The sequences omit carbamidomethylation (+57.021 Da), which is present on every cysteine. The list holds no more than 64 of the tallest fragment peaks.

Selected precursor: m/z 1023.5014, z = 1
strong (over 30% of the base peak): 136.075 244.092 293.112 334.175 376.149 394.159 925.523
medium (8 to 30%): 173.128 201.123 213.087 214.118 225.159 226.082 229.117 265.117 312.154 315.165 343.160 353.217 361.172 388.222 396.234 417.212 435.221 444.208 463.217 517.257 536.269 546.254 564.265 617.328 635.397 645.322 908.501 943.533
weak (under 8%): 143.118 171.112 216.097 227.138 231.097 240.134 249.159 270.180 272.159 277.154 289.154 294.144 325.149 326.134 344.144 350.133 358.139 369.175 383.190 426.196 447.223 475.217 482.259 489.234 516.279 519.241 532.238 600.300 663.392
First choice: GLYETVNEV, high
Elemental formula: C45H70N10O17
Matched intensity: 42%
Cleavages seen: 5 of 8
Peak annotations:
- y3, 361.17
- b2, 171.11
- b3, 334.18
- b4, 463.22
- b5, 564.27
- y2-H2O, 229.12
- y3-H2O, 343.16
- b5-H2O, 546.25
- b6-H2O, 645.32
- a2, 143.12
- a4, 435.22
- a5, 536.27
- internal TVN, 315.17
- internal YET-H2O, 376.15
- internal YET, 394.16
- internal ETVN, 444.21
- Y immonium, 136.08

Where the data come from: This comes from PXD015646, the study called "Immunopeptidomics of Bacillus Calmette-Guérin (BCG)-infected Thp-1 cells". Which protease was used? None; the peptides were measured undigested. Spectra from Orbitrap Fusion Lumos.